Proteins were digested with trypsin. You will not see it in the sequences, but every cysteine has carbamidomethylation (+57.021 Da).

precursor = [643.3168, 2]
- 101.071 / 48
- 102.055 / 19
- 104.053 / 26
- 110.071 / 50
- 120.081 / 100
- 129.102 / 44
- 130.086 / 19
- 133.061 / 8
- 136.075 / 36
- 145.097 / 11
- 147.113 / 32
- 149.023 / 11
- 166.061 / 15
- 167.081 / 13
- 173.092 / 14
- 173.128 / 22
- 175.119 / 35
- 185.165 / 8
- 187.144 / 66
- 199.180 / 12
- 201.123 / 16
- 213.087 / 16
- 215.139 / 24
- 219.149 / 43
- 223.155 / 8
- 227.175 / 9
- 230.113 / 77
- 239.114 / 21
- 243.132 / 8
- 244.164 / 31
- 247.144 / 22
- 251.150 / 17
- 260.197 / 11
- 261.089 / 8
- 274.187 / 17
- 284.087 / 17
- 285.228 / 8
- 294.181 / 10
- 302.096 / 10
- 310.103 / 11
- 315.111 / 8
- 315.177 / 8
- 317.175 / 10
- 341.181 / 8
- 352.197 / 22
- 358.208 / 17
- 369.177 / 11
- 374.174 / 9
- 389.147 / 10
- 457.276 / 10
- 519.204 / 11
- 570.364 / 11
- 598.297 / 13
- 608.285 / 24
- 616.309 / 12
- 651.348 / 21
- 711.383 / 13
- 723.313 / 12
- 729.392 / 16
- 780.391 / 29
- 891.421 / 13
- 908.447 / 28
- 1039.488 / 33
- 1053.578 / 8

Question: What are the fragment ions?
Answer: 175.12 [y1]; 274.19 [y2]; 651.35 [y5]; 780.39 [y6]; 908.45 [y7]; 1039.49 [y8]; 247.14 [b2]; 317.18 [y5-H2O(2+)]; 891.42 [y7-NH3]; 219.15 [a2]; 389.15 [int. MQE]; 101.07 [immonium Q]; 102.06 [immonium E]; 104.05 [immonium M]; 120.08 [immonium F]

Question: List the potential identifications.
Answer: VFMQEFTEVR
Confidence in the match: 99%

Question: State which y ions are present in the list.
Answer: y1, y2, y5, y6, y7 and y8.

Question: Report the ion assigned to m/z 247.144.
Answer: The ion observed at m/z 247.144 is b2. It represents the first 2 residues (VF), charge 1+.